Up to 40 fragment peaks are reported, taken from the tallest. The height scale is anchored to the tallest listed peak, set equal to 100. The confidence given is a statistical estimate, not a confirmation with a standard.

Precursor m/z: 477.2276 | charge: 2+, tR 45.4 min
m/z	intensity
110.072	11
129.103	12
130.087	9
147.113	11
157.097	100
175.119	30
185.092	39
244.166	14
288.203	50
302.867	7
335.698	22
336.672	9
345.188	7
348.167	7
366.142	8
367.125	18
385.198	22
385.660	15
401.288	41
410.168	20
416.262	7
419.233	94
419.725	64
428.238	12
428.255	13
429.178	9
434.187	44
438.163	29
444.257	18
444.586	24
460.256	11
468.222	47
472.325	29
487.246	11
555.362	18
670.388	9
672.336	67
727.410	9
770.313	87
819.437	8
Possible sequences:
* QGDT(ph)AILR	99%
Modifications: phosphorylation on T4 | Formula: C36H65N12O16P | Monoisotopic mass: 952.4379 Da | Precursor mass error: +2.9 ppm | Intensity explained: 26% | Source protein: Limbic system-associated membrane protein (LSAMP, Q13449) | Protein positions: 45-52 | Measured neutral mass: 952.441 Da
Fragment annotation: y1 at 175.119, y2 at 288.203, y6-H3PO4++ at 335.698, internal-T(ph)AI at 366.142, y3 at 401.288, p-H3PO4++ at 428.238, p-H2O++ at 468.222, y4 at 472.325, y5-H3PO4 at 555.362, y6-H3PO4 at 670.388, y7-H3PO4 at 727.410

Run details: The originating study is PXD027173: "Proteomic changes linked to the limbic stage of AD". Source species: Homo sapiens. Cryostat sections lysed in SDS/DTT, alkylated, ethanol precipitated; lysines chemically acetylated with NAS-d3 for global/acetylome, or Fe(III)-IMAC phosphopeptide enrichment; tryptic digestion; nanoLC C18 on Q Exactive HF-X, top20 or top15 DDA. The sample: material: brain tissue, entorhinal cortex; clinical group: Alzheimer's disease (Braak stage III-IV); extract: Fe(III)-IMAC phosphopeptide enrichment. Digestion was done with trypsin. Fragmentation = HCD.